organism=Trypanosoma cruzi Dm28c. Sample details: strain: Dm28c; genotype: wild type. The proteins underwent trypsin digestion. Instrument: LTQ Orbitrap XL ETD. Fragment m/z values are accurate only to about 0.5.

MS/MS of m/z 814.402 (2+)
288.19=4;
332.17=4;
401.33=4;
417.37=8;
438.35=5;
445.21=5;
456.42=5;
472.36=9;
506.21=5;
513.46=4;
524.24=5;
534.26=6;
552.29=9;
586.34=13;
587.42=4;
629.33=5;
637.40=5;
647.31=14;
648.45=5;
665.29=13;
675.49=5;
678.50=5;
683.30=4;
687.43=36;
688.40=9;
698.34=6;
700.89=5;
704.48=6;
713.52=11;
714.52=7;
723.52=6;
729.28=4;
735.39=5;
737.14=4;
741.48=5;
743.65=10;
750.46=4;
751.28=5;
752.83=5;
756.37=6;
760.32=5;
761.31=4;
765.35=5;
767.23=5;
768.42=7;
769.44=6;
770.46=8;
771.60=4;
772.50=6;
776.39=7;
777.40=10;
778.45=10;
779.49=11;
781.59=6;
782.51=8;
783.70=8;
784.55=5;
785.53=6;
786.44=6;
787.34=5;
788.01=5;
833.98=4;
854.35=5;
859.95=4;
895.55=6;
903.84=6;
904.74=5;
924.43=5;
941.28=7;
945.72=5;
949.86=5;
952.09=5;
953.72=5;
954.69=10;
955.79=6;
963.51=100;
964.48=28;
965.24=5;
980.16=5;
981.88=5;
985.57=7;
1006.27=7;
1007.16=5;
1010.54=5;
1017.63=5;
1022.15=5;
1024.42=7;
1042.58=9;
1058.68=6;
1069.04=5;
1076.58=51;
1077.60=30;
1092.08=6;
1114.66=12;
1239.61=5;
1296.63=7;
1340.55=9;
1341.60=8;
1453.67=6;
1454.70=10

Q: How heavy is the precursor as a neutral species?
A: Taking the proton mass 1.00728 off the m/z and then multiplying by 2 gives 1626.789 Da.

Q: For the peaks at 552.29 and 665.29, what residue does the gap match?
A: The gap comes to 113.00. The residue that fits is leucine or isoleucine (L/I), residue mass 113.08.

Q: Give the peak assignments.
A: 288.19 = y2, 401.33 = y3, 472.36 = y4, 586.34 = y5, 687.43 = y6, 963.51 = y8, 1076.58 = y9, 1239.61 = y10, 1296.63 = y11, 713.52 = y12^2, 332.17 = b3, 552.29 = b5, 665.29 = b6, 1042.58 = b9, 1340.55 = b12, 1453.67 = b13, 1058.68 = y9-H2O, 534.26 = b5-H2O, 647.31 = b6-H2O, 1024.42 = b9-H2O, 524.24 = a5, 587.42 = y5+i, 648.45 = b6-H2O+i, 688.40 = y6+i, 964.48 = y8+i, 1077.60 = y9+i, 1341.60 = b12+i

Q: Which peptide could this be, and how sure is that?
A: SDEGYLFETNAIIR (prob. 0.99)

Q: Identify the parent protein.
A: Elongation factor 1-gamma (EF-1-gamma) (TCDM_05825, V5DE18), residues 59 to 72.

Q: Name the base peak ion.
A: At m/z 963.51: y8, corresponding to the last 8 residues (FETNAIIR), charge 1+.

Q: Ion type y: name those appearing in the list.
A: y2, y3, y4, y5, y6, y8, y9, y10, y11 and y12.

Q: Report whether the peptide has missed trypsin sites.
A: Missed cleavages: none.